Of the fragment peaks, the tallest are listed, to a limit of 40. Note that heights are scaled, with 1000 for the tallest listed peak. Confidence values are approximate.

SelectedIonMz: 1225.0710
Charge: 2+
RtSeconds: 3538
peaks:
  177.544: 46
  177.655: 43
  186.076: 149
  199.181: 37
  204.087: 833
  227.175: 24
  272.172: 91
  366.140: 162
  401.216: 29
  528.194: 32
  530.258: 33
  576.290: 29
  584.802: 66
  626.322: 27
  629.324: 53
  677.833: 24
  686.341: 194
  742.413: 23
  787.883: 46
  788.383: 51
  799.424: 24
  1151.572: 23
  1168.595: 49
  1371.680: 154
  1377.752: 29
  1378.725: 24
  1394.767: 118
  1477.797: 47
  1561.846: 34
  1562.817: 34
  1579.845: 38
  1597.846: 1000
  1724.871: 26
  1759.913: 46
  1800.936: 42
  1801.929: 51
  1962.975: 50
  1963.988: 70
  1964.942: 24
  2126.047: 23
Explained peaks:
| m/z | ion |
|---|---|
| 272.172 | y2 |
| 401.216 | y3 |
| 530.258 | y4 |
| 629.324 | y5 |
| 742.413 | y6 |
| 1168.595 | y10 |
| 584.802 | y10²⁺ |
| 227.175 | b2 |
| 1151.572 | y10-NH3 |
| 576.290 | y10-NH3²⁺ |
| 199.181 | a2 |
| 186.076 | oxonium HexNAc-H2O |
| 204.087 | oxonium HexNAc |
| 366.140 | oxonium HexHexNAc |
| 528.194 | oxonium Hex2HexNAc |
| 799.424 | Y1²⁺ |
| 1394.767 | Y0 |
| 1597.846 | Y1 |
| 1800.936 | Y2 |
| 1962.975 | Y3 |
| 1801.929 | Y2 iso1 |
| 1963.988 | Y3 iso1 |
Rank 1: LLPN[Glycan:HexNAc2Hex4]NTIVEEPR
Probability: 90%
Formula: C101H169N19O50 | Theoretical neutral mass: 2448.1266 Da | Explained intensity: 77% | Bonds covered: 6 of 11 | Protein: Vitellogenin (RvY_01073-1, A0A1D1UL42) | Location: 1745-1756 | Residues the ladder does not order: P3-T6, P11-R12

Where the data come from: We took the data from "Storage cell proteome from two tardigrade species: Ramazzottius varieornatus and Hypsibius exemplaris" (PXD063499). The study covers Ramazzottius varieornatus and Hypsibius exemplaris. The sample: material: storage cells; treatment: starved 48 h. The proteins were cleaved with trypsin. Measured on Orbitrap Exploris 480 (HCD).